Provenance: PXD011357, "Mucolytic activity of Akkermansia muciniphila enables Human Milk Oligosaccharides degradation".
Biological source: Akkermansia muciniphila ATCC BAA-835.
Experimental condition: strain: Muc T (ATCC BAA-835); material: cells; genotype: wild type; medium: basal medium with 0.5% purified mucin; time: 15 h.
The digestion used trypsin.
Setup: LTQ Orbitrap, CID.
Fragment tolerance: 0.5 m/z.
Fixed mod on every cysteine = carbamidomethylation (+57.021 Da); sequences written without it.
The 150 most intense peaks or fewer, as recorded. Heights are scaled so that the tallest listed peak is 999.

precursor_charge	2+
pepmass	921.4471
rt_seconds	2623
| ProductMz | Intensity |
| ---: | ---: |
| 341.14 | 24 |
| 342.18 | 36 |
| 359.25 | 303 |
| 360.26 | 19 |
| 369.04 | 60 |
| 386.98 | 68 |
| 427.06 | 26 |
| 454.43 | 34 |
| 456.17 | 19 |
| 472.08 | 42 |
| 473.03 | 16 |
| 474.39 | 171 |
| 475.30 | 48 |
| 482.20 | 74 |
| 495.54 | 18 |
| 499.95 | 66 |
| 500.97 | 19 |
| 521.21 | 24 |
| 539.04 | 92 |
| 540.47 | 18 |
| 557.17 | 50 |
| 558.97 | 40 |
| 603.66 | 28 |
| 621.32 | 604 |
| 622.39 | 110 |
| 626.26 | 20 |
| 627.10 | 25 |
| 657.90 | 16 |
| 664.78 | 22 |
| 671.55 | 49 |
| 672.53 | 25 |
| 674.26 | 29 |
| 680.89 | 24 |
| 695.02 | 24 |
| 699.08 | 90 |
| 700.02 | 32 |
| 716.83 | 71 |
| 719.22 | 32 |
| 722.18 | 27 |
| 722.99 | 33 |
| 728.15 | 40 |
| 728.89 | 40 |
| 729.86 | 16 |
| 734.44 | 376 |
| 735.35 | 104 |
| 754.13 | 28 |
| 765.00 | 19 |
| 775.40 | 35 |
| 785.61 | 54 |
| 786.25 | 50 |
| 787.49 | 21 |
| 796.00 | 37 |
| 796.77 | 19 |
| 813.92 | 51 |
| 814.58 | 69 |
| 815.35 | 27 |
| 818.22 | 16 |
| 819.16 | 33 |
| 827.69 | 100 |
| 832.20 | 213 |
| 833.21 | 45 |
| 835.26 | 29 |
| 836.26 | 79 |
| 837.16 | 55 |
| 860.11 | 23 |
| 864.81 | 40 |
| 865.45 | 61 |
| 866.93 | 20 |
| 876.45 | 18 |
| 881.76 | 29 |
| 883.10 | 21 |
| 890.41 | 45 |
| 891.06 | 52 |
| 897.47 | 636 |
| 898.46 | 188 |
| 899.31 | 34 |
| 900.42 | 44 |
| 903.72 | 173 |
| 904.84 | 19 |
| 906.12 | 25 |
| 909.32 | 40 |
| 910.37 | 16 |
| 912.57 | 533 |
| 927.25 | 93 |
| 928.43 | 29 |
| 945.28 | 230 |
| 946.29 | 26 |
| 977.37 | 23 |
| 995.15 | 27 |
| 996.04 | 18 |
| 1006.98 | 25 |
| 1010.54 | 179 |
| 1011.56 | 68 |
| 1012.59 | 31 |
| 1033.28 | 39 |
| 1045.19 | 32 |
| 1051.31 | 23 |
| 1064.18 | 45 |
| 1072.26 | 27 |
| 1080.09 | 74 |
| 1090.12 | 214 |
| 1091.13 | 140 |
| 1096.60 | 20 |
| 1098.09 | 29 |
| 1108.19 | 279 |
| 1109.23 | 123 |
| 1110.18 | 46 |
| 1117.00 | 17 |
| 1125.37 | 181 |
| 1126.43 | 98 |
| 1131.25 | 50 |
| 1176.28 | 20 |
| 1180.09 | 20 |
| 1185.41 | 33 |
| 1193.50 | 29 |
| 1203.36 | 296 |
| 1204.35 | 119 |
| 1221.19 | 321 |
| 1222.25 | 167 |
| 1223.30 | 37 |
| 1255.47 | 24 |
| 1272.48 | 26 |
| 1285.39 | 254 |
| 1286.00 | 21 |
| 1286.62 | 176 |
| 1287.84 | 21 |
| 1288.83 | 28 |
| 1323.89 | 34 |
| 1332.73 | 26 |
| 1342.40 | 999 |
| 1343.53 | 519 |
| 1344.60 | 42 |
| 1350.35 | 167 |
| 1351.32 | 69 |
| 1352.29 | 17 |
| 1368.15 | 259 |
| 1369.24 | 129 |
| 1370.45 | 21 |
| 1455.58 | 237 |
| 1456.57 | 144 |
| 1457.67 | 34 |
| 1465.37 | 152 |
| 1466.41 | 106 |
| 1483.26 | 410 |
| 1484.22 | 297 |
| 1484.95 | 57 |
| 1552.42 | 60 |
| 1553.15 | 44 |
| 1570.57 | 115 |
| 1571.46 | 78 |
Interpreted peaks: y(3) = 359.25 | y(5) = 621.32 | y(6) = 734.44 | y(7) = 897.47 | y(8) = 1010.54 | y(9) = 1125.37 | y(10) = 1285.39 | y(11) = 1342.40 | y(12) = 1455.58 | b(4) = 386.98 | b(6) = 557.17 | b(8) = 832.20 | b(9) = 945.28 | b(10) = 1108.19 | b(11) = 1221.19 | b(13) = 1483.26 | y(3)-H2O = 341.14 | b(4)-H2O = 369.04 | b(5)-H2O = 482.20 | b(6)-H2O = 539.04 | b(7)-H2O = 699.08 | b(9)-H2O = 927.25 | b(11)-H2O = 1203.36 | b(12)-H2O = 1350.35 | a(5) = 472.08 | y(13) or b(14) = 1570.57 | prec-H2O 2+ = 912.57 | y(3) iso1 = 360.26 | y(5) iso1 = 622.39 | b(7)-H2O iso1 = 700.02 | y(6) iso1 = 735.35 | b(8) iso1 = 833.21 | y(7) iso1 = 898.46 | b(9)-H2O iso1 = 928.43 | b(9) iso1 = 946.29 | y(8) iso1 = 1011.56 | b(10) iso1 = 1109.23 | y(9) iso1 = 1126.43 | b(11)-H2O iso1 = 1204.35 | b(11) iso1 = 1222.25 | y(11) iso1 = 1343.53 | b(12)-H2O iso1 = 1351.32 | y(12) iso1 = 1456.57 | b(13) iso1 = 1484.22
Ranked matches:
1) IGTDLGCDIYLFDSPR [confident]
Calculated monoisotopic mass: 1840.8666 Da
Source protein: Phosphoglucomutase/phosphomannomutase alpha/beta/alpha domain I (Amuc_0155, B2ULV5)
Residues: 159-174
Precursor neutral mass: 1840.880 Da
Order taken from the database: I1-D4, F12-D13, S14-R16